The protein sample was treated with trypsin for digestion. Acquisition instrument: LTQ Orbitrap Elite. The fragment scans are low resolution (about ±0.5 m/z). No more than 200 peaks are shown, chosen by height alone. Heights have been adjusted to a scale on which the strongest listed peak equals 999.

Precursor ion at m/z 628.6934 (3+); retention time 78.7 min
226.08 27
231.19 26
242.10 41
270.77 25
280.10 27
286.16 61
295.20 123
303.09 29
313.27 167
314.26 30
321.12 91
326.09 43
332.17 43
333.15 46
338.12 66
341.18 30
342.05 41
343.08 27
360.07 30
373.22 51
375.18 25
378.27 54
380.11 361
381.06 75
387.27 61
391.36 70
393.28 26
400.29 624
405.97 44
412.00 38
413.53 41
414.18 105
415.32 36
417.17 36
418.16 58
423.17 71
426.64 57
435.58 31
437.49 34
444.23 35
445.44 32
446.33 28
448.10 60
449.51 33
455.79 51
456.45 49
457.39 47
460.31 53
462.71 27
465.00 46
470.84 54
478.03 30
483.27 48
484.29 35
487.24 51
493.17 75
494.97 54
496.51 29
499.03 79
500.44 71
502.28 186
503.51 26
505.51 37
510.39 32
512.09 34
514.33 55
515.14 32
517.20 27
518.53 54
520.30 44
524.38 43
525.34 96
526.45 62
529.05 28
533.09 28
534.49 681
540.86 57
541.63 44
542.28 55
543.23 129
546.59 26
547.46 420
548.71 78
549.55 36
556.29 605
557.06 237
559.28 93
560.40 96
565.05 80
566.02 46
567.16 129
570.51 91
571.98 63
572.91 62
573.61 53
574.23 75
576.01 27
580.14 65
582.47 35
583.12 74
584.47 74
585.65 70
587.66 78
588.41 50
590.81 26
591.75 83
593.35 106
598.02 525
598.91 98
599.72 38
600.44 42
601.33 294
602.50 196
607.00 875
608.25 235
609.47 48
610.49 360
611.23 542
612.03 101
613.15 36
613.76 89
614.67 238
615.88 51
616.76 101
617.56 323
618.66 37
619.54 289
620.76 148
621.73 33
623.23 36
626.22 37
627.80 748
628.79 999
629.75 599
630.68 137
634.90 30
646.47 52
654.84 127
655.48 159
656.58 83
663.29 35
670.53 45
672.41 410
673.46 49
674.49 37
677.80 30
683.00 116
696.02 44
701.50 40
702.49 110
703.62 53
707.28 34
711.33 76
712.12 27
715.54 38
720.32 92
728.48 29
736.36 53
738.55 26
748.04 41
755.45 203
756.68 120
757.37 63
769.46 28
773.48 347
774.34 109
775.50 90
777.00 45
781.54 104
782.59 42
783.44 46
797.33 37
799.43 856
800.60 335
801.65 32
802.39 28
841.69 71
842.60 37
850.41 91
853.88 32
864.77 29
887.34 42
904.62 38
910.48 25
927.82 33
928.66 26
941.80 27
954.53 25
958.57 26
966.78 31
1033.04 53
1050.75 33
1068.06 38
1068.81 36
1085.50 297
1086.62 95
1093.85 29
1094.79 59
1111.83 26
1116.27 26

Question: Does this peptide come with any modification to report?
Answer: No modification to report.

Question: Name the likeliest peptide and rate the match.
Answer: IAFLNLTPSQPTVDVLR
Certainty: almost certain, 99%

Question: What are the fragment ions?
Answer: b(3) = 332.17; y(3) = 387.27; y(7)^2 = 400.29; y(4) = 502.28; b(10)-H2O^2 = 534.49; b(10)^2 = 543.23; y(10)^2 = 556.29; b(5) = 559.28; b(11)^2 = 591.75; y(5) = 601.33; y(11)^2 = 607.00; b(6) = 672.41; b(6) 13C = 673.46; b(13)-H2O^2 = 683.00; y(6) = 702.49; y(6) 13C = 703.62; y(13)^2 = 720.32; b(7)-H2O = 755.45; b(7) = 773.48; b(7) 13C = 774.34; y(7) = 799.43; y(7) 13C = 800.60; y(15)^2 = 850.41; b(10) = 1085.50; b(10) 13C = 1086.62

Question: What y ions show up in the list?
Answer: y3, y4, y5, y6, y7, y10, y11, y13 and y15.

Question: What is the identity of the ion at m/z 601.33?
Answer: Identity of m/z 601.33: y(5) - the last 5 residues (VDVLR), charge 1+.

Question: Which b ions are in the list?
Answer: b3, b5, b6, b7, b10 and b11.